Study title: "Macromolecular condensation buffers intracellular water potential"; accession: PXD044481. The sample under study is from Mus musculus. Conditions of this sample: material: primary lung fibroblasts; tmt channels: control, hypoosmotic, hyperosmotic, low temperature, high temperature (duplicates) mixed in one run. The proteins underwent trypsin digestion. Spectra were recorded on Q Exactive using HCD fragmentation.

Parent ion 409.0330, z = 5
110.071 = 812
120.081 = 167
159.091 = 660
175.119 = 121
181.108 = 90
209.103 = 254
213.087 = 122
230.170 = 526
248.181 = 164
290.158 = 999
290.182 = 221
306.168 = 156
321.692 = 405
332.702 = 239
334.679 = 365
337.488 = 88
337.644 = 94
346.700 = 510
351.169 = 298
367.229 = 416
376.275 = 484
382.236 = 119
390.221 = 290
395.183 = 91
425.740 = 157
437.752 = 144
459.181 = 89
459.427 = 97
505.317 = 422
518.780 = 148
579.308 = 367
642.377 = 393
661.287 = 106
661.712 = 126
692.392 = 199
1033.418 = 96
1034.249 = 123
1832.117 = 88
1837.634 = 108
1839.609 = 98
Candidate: (+229.16)-HPDLVTLWAHHEK(+229.16) (very strong, 99%)
Monoisotopic mass: 2040.1311 Da
Precursor error: -1.2 ppm
Share of listed intensity explained: 72%
Cleavages seen: 9 of 12
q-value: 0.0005
Neutral mass: 2040.129 Da
Assigned peaks: 110.071 (H immonium) | 159.091 (W immonium) | 181.108 (int(AH-CO)) | 209.103 (int(AH)) | 213.087 (int(PD)) | 230.170 (intact tag) | 290.158 (b3++) | 321.692 (y3++) | 346.700 (b4++) | 367.229 (b1) | 376.275 (y1) | 390.221 (y4++) | 395.183 (int(WAH)) | 425.740 (y5++) | 437.752 (b6-H2O++) | 505.317 (y2) | 518.780 (y6++) | 579.308 (b3) | 642.377 (y3) | 692.392 (b4)